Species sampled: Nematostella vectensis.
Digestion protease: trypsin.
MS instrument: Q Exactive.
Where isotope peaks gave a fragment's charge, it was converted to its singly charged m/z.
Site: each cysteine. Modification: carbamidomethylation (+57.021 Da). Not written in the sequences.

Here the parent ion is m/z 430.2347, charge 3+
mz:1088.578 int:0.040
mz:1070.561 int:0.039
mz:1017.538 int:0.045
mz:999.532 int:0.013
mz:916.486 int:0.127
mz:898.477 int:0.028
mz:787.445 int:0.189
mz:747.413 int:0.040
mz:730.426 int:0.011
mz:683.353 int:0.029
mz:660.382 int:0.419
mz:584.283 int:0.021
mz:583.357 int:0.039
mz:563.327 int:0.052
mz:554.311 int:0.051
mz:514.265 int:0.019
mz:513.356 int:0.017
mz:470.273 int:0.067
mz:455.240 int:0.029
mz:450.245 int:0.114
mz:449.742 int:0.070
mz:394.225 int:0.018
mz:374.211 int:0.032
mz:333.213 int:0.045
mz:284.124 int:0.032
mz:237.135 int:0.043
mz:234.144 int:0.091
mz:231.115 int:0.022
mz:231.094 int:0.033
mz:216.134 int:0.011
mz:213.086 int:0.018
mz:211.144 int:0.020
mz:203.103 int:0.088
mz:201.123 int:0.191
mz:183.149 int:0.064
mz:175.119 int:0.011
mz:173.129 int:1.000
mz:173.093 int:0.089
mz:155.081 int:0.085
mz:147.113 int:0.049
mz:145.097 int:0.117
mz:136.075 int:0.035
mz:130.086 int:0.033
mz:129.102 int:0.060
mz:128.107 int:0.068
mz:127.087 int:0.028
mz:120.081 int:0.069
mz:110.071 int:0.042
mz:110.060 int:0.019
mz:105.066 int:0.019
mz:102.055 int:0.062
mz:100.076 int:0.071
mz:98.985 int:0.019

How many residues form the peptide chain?
A total of 12 residues.

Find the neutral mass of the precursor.
That works out to 1287.682 Da: (m/z − 1.00728) × 3.

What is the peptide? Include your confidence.
SIATEGFLHVSK
Posterior probability: 0.99
Alternative assignments: none found

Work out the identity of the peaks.
102.055 imm(E), 110.071 imm(H), 120.081 imm(F), 129.102 y(1)-H2O, 130.086 y(1)-NH3, 145.097 int. AT-CO, 147.113 y(1), 155.081 int. AT-H2O, 173.093 int. AT, 173.129 a(2), 201.123 b(2), 216.134 y(2)-H2O, 234.144 y(2), 237.135 int. HV, 333.213 y(3), 394.225 y(7)++, 449.742 y(8)-H2O++, 455.240 int. GFLH, 470.273 y(4), 583.357 y(5), 730.426 y(6), 787.445 y(7), 898.477 y(8)-H2O, 916.486 y(8), 999.532 y(9)-H2O, 1017.538 y(9), 1070.561 y(10)-H2O, 1088.578 y(10)

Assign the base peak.
The ion observed at m/z 173.129 is a(2). It represents the first 2 residues (SI), charge 1+, minus CO.

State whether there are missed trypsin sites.
None present.